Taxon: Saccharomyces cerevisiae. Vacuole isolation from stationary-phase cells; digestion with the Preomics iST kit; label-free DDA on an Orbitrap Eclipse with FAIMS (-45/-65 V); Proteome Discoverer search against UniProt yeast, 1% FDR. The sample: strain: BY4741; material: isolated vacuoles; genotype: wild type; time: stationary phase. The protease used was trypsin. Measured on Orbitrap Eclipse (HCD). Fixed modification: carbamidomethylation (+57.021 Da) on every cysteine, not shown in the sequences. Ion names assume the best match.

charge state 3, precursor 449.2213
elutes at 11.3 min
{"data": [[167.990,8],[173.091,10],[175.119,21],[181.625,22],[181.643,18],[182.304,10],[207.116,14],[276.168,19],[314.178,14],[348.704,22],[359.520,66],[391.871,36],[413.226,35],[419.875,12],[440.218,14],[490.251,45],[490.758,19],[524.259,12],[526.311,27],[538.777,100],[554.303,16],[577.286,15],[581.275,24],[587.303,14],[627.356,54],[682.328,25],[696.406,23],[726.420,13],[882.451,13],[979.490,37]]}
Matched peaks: {"y1 +R": 175.119, "y2 +T": 276.168, "y3 +H": 413.226, "y3^2": 207.116, "y4 +L": 526.311, "y5 +T": 627.356, "y5^2": 314.178, "y6 +V": 726.420}
Peptide: AGTM(+15.99)NEVTLHTR
Posterior probability: 99%
Precursor mass error: -2.6 ppm
Intensity explained: 26%
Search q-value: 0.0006
Protein match: Protein PBN1 (PBN1, P25580)
Taxon: Saccharomyces cerevisiae
Neutral mass: 1344.642 Da
Likely also present: TAPPPTVTGPHDR, 3+, precursor 449.23. Ions: b2 173.091, y4 524.259, y5 581.275, y6 682.328, y9 979.490